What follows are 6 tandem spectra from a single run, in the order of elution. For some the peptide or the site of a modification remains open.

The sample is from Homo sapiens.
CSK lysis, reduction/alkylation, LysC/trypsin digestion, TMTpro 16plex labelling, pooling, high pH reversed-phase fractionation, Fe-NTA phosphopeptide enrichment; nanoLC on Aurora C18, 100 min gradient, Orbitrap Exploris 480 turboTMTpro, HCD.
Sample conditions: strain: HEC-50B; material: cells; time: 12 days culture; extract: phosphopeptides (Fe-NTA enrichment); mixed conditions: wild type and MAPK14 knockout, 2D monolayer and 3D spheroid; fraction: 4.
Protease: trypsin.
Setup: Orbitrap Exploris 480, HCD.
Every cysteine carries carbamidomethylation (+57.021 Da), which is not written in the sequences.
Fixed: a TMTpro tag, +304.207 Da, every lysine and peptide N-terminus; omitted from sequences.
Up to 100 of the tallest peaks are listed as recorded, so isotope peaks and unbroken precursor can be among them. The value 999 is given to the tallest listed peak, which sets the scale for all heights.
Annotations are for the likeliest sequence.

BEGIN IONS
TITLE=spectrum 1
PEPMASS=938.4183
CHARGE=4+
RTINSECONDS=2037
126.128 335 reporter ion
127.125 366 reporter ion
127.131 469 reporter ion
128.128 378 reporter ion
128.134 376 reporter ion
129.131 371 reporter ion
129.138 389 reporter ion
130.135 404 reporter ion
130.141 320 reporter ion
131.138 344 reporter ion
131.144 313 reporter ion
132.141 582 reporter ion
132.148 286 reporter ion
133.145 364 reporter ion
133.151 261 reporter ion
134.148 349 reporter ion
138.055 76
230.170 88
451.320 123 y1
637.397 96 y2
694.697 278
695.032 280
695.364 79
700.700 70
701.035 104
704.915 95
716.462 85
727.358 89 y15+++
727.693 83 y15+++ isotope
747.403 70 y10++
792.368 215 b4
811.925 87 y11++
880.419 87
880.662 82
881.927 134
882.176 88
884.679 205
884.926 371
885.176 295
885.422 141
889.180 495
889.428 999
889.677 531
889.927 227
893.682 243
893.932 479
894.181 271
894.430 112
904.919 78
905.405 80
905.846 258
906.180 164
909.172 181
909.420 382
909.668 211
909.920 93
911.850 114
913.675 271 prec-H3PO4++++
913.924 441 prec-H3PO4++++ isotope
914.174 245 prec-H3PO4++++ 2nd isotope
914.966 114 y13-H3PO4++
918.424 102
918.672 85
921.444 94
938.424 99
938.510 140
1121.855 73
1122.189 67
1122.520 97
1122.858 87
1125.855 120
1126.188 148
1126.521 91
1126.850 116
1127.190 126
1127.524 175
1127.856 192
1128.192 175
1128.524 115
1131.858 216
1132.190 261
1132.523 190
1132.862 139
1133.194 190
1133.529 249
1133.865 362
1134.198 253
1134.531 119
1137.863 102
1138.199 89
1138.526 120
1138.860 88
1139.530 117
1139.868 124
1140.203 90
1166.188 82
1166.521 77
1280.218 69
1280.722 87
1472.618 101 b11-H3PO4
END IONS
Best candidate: NEEDEGHSNSS[Phospho]PRHS[Phospho]EAATAQREEWK with an M+1 precursor
Confidence: 70%
Next best: NEEDEGHS[Phospho]NSSPRHS[Phospho]EAATAQREEWK with an M+1 precursor (prob. 10%); NEEDEGHSNSS[Phospho]PRHSEAAT[Phospho]AQREEWK with an M+1 precursor (prob. 5%); NEEDEGHSNS[Phospho]SPRHS[Phospho]EAATAQREEWK with an M+1 precursor (prob. 5%)
Same sequence; the site is what is uncertain.
Measured neutral mass: 3749.644 Da (M+1 peak)

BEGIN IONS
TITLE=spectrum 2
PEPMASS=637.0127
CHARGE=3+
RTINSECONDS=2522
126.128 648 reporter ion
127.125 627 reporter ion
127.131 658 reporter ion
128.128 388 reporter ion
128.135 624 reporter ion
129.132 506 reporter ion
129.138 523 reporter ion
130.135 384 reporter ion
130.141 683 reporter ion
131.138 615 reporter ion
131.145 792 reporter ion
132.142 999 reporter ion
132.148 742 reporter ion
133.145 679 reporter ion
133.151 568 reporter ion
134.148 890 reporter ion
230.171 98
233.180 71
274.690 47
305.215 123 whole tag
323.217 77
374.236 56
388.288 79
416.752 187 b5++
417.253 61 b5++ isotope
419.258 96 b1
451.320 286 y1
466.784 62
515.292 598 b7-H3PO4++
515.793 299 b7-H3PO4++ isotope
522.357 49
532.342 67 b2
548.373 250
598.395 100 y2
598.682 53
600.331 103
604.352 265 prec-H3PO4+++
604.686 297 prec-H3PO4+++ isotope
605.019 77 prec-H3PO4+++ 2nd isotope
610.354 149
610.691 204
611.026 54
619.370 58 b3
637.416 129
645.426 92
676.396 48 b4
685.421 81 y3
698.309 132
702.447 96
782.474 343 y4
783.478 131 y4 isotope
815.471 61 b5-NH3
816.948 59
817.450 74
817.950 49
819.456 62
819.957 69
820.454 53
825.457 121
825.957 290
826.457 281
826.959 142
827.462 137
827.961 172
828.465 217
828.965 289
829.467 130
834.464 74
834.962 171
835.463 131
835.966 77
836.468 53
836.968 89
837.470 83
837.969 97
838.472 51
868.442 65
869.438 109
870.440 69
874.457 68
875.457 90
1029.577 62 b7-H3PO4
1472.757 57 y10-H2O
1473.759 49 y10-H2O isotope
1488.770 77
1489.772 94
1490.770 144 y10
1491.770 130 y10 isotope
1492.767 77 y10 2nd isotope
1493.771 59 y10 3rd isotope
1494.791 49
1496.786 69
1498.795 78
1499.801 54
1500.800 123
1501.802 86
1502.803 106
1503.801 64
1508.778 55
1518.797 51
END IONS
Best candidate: NLSGRQS[Phospho]PSFK
Confidence: 99%
Calculated monoisotopic mass: 1908.0116 Da
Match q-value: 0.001
Measured neutral mass: 1908.016 Da
Order not shown by the fragments: Q6-S7

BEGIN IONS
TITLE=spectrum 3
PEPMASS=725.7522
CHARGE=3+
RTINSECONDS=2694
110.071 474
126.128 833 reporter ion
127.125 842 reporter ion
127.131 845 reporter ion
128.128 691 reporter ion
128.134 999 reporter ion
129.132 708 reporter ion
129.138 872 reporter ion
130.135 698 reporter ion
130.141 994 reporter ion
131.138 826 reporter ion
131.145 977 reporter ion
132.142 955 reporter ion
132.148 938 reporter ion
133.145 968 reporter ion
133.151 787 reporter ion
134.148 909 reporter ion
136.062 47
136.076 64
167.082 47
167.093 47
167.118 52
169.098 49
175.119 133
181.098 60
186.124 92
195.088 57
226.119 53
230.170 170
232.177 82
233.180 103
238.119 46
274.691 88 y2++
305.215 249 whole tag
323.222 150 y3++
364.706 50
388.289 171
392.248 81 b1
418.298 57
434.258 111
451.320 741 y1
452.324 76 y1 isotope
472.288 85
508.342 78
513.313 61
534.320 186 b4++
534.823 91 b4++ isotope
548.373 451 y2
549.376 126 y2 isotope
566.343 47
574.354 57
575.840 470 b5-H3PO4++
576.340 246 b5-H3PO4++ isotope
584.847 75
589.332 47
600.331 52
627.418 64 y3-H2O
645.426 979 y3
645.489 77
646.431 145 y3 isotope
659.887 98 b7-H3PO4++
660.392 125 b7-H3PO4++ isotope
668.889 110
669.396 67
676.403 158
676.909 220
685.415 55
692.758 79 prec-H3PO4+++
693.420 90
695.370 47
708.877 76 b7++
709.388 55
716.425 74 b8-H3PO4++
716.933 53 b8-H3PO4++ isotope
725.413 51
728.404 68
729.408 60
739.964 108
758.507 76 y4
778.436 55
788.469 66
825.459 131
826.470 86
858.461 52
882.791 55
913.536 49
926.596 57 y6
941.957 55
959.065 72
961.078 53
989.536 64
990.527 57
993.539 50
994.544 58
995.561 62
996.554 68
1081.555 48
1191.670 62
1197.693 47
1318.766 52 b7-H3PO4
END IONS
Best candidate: SKQDT[Phospho]PALPPK with an M+1 precursor
Confidence: 99%
Calculated monoisotopic mass: 2173.2330 Da
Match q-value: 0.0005
Measured neutral mass: 2174.235 Da (M+1 peak)
Order not shown by the fragments: K2-D4, P6-A7

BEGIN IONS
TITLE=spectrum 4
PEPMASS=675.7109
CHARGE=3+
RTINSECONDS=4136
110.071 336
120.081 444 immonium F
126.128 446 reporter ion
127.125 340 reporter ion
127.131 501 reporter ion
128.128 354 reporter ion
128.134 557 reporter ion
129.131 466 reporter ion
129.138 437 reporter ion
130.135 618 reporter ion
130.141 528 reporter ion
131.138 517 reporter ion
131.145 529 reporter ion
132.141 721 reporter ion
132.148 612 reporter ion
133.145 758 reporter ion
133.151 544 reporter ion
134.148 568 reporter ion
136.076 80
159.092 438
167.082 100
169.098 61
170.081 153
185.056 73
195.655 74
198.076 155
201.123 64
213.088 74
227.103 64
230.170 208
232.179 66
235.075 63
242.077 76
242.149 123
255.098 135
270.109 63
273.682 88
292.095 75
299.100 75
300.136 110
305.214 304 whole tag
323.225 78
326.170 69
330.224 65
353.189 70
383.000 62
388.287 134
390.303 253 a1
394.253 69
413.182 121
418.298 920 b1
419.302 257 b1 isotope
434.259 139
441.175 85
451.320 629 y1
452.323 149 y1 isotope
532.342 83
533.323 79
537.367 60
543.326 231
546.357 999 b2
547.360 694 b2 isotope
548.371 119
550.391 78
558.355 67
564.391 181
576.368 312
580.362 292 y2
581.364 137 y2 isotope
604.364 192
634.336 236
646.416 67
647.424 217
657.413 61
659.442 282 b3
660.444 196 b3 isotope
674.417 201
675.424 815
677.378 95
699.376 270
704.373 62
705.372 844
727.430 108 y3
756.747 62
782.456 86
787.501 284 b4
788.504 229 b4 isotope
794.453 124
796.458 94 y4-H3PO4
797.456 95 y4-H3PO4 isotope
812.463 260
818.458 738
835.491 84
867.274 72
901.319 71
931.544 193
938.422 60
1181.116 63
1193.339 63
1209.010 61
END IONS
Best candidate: IQIQLTQS[Phospho]FEK with an M+2 precursor
Confidence: 70%
Next best: IQIQLT[Phospho]QSFEK with an M+2 precursor (prob. 20%)
Same sequence; the site is what is uncertain.
Measured neutral mass: 2024.111 Da (M+2 peak)

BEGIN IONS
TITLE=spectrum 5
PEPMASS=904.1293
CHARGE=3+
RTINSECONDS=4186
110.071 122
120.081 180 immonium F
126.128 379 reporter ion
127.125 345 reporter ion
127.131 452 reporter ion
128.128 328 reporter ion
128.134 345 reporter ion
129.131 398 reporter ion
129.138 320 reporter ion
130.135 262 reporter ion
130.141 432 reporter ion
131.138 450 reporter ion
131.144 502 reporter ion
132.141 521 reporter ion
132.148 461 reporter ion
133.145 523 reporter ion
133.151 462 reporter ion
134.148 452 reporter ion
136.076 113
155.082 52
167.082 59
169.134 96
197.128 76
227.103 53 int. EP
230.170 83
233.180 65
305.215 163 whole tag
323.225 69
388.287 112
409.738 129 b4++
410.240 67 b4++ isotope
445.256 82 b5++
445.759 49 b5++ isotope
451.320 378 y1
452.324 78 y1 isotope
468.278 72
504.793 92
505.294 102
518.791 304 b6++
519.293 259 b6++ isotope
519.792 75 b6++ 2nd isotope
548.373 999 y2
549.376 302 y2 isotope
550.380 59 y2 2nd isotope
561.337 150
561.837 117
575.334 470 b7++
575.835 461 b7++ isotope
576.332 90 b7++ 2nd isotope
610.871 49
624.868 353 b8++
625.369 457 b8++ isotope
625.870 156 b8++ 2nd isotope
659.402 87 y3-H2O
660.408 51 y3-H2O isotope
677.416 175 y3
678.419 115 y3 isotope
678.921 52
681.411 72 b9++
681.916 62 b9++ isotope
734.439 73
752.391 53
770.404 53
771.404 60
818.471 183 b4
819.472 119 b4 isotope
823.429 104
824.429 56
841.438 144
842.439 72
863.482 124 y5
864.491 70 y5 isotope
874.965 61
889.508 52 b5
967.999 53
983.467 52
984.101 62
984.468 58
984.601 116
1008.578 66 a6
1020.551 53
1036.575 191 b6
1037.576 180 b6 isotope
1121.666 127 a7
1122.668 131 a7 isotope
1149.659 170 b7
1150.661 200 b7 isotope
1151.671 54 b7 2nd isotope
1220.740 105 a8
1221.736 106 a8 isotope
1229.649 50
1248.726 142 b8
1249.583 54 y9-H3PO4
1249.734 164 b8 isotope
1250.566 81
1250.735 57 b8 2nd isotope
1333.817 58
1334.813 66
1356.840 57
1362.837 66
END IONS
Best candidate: RLEDAFIVIS[Phospho]DSDGEEPK with an M+2 precursor
Confidence: 85%
Next best: RLEDAFIVISDS[Phospho]DGEEPK with an M+2 precursor (prob. 15%)
Same sequence; the site is what is uncertain.
Calculated monoisotopic mass: 2707.3603 Da
Measured neutral mass: 2709.366 Da (M+2 peak)
Order not shown by the fragments: R1-D4, S10-D13, G14-E15

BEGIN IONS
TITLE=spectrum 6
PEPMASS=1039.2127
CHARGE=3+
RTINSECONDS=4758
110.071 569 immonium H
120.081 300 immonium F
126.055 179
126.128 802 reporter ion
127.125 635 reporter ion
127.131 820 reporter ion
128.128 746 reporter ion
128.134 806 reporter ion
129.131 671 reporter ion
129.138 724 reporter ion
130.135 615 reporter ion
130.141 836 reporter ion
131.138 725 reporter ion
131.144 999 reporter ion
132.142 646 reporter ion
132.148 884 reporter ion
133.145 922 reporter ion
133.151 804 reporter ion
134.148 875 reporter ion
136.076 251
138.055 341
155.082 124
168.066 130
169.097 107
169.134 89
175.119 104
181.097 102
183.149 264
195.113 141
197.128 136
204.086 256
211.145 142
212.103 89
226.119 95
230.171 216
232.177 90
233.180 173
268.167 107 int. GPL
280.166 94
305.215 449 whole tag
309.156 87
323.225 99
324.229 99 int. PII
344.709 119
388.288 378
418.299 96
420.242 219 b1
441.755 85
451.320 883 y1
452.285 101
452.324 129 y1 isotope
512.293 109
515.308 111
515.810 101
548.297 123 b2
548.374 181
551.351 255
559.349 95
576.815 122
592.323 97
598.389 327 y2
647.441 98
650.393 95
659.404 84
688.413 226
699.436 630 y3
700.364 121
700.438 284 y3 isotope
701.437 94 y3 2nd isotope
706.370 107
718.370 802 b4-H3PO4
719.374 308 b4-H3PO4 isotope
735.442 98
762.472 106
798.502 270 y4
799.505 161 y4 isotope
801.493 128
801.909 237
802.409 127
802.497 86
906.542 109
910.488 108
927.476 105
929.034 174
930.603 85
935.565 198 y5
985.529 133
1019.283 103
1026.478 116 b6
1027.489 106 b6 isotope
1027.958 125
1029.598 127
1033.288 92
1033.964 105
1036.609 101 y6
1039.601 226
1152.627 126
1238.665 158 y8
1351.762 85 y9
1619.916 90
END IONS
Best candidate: DQST[Phospho]PIIEVEGPLLSDTHVTFK with an M+1 precursor
Confidence: 95%
Calculated monoisotopic mass: 3113.6183 Da
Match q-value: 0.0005
Measured neutral mass: 3114.616 Da (M+1 peak)
Order not shown by the fragments: S3-I6, I7-L13, S15-D16